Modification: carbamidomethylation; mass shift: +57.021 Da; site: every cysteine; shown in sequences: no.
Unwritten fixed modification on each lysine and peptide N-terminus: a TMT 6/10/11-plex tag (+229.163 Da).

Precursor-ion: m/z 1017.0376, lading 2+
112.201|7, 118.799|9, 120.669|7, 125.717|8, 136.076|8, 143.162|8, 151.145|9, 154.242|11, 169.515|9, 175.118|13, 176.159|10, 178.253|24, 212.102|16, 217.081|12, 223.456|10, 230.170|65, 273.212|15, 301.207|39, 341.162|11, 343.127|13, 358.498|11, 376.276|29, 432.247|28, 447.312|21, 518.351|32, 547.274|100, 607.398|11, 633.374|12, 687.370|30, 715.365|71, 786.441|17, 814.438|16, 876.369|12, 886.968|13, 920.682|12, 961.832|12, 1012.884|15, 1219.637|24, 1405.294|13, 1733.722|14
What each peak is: 376.28 (y_1 +K) | 447.31 (y_2 +A) | 518.35 (y_3 +A) | 633.37 (y_4 +D) | 1219.64 (y_9) | 301.21 (b_1 +A) | 432.25 (b_2 +M) | 547.27 (b_3 +D) | 715.37 (b_5 +PA) | 814.44 (b_6 +V) | 273.21 (a_1) | 687.37 (a_5) | 786.44 (a_6) | 212.10 (internal PN) | 230.17 (intact tag)
ID: AMDPAVPNMMIDAAK (0.99)
Modifications: only the fixed ones
Chemical formula: C82[13C]8H151N19[15N]2O25S3
Precursor mass error: +2.2 ppm
Intensity explained: 65%
Cleavages seen: 9 of 14
Neutral mass: 2032.061 Da
Stretches of unproven order: P4-A5, P7-I11

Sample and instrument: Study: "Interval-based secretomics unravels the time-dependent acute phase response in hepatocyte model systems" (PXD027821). The analysed material came from Homo sapiens. The sample: material: secretome (cell culture supernatant). Proteins were digested with trypsin. Recorded on Q Exactive.